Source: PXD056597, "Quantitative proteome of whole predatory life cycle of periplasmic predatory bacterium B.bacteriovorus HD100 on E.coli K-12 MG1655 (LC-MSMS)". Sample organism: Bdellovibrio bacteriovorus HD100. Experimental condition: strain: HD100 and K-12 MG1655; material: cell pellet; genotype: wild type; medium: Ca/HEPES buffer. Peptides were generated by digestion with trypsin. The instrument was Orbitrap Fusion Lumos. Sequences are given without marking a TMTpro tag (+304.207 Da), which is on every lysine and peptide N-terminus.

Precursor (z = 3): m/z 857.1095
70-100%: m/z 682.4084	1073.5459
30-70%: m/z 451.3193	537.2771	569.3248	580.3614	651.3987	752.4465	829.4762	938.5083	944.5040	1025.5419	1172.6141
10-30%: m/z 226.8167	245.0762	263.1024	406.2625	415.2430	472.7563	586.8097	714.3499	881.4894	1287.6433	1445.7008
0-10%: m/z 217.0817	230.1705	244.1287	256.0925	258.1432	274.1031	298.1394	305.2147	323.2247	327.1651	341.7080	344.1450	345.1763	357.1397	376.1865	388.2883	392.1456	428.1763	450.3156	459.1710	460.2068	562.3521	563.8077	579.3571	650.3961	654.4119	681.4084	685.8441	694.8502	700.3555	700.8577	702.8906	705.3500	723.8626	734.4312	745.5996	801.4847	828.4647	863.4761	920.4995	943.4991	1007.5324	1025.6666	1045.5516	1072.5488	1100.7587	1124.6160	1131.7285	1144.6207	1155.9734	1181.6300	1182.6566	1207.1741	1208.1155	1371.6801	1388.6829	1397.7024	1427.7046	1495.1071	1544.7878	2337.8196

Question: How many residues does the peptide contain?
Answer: 18 residues in total.

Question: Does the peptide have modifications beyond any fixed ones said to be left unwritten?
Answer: Negative.

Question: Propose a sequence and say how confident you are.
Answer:
- TYLFDEVDTGVSGETAEK, 99%

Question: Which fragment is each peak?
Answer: 1073.55 -> b6+; 682.41 -> b3+; 580.36 -> y2+; 451.32 -> y1+; 829.48 -> b4+; 944.50 -> b5+; 651.40 -> y3+; 1025.54 -> y7+; 752.45 -> y4+; 1172.61 -> b7+; 938.51 -> y6+; 569.32 -> b2+; 1287.64 -> b8+; 245.08 -> int(DE); 263.10 -> int(FD); 406.26 -> b1+; 1445.70 -> b10+; 881.49 -> y5+; 392.15 -> int(FDE); 274.10 -> int(DTG); 562.35 -> y2-H2O+; 1181.63 -> y9+; 305.21 -> cleaved tag; 256.09 -> int(DTG-H2O); 801.48 -> a4+; 1045.55 -> a6+; 654.41 -> a3+; 344.15 -> int(DEV); 1007.53 -> y7-H2O+; 217.08 -> int(DT); 376.19 -> int(LFD); 1388.68 -> b9+; 345.18 -> int(TGVS); 1544.79 -> b11+; 1124.62 -> y8+; 1144.62 -> a7+; 459.17 -> int(DEVD); 244.13 -> int(GVS); 920.50 -> y6-H2O+; 863.48 -> y5-H2O+; 1427.70 -> b10-H2O+; 734.43 -> y4-H2O+; 1397.70 -> y11+; 258.14 -> int(TGV)

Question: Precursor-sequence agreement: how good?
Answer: The error is -1.0 ppm, given a calculated m/z of 857.1104.